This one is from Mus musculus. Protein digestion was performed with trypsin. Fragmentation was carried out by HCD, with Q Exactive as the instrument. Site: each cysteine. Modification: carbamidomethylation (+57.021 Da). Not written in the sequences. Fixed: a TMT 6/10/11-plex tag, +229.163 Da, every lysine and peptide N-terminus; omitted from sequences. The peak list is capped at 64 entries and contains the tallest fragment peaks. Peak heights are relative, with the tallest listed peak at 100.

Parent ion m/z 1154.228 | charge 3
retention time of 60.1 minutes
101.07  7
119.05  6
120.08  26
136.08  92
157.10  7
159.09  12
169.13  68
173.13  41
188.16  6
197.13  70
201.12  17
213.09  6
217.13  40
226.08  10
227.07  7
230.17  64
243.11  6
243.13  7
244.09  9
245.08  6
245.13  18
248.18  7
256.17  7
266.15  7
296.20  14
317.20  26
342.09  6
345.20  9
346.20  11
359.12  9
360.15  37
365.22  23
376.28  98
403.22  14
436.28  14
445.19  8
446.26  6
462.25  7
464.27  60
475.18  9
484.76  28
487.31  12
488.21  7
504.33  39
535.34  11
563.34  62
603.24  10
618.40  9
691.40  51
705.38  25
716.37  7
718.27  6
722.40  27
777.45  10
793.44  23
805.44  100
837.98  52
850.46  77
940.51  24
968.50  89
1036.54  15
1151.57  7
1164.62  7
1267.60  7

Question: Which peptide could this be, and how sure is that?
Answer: SFVQNYPVVSIEDPFDQDDWGAW[+31.9898]QK [90%]

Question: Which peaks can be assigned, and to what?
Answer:
mz,ion
376.28,y1
504.33,y2
722.40,y3
793.44,y4
850.46,y5
1036.54,y6
1151.57,y7
317.20,b1
464.27,b2
563.34,b3
691.40,b4
805.44,b5
968.50,b6
1164.62,b8
487.31,y2-NH3
705.38,y3-NH3
446.26,b2-H2O
436.28,a2
535.34,a3
777.45,a5
940.51,a6
169.13,int(PV-CO)
173.13,int(SI-CO)
197.13,int(PV)
201.12,int(SI)
213.09,int(DP)
217.13,int(PF-CO)
227.07,int(ED-H2O)
243.11,int(QN)
243.13,int(IE)
244.09,int(DQ)
245.08,int(ED)
245.13,int(PF)
296.20,int(PVV)
359.12,int(DQD)
360.15,int(DPF)
445.19,int(SIED)
475.18,int(DPFD)
488.21,int(PFDQ)
603.24,int(PFDQD)
718.27,int(PFDQDD)
101.07,Q immonium
120.08,F immonium
136.08,Y immonium
159.09,W immonium
230.17,whole tag